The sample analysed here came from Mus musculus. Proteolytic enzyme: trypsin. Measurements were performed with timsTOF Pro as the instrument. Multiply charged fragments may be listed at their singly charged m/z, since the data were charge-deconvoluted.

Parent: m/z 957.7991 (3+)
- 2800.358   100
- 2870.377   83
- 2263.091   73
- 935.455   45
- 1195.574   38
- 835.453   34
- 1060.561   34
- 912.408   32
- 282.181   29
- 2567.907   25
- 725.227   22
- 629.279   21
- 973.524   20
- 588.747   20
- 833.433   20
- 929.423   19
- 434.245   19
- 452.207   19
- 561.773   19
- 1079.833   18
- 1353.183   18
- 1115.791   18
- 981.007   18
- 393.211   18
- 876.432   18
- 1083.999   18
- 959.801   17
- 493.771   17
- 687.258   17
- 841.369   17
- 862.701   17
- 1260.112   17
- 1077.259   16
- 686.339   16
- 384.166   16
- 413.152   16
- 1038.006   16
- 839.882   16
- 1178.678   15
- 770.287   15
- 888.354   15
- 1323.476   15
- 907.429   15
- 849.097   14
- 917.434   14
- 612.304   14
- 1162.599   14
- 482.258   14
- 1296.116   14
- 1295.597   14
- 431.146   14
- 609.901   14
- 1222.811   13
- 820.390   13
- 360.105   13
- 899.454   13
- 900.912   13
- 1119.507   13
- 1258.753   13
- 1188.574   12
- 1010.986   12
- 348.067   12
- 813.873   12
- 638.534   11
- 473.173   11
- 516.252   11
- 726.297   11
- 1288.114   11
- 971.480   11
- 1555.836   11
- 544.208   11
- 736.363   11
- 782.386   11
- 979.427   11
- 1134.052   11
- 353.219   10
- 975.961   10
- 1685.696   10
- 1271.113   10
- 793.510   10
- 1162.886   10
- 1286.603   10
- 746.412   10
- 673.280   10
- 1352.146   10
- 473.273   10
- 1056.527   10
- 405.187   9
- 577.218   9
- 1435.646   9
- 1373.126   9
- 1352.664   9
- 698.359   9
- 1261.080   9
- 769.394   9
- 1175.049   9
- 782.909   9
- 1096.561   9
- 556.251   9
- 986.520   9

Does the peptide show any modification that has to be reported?
Reportable modification: yes; carbamidomethylation on C20.

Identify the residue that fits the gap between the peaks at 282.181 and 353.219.
The match is alanine (A): gap 71.038, residue mass 71.037.

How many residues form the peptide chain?
Number of residues: 23.

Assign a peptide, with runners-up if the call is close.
{"APLAEEWDYMTMKELLDKIC[Carbamidomethyl]WTK": "99%"}

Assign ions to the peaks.
282.18 b3; 353.22 b4; 434.25 y3; 482.26 b5; 782.91 y12(2+); 833.43 y13(2+); 835.45 y6; 912.41 b8; 971.48 y15-H2O(2+); 1038.01 y16(2+); 1195.57 y18(2+); 1286.60 y20-H2O(2+); 1295.60 y20(2+); 1352.15 y21(2+); 2800.36 y22

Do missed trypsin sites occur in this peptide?
Yes, 2: after K13 and K18.

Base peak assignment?
The annotation at m/z 2800.358 is y22, which stands for the last 22 residues (PLAEEWDYMTMKELLDKICWTK), charge 1+.

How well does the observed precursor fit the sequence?
That is an error of +2.1 ppm, since the calculated m/z is 957.7970.

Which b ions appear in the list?
b3, b4, b5 and b8.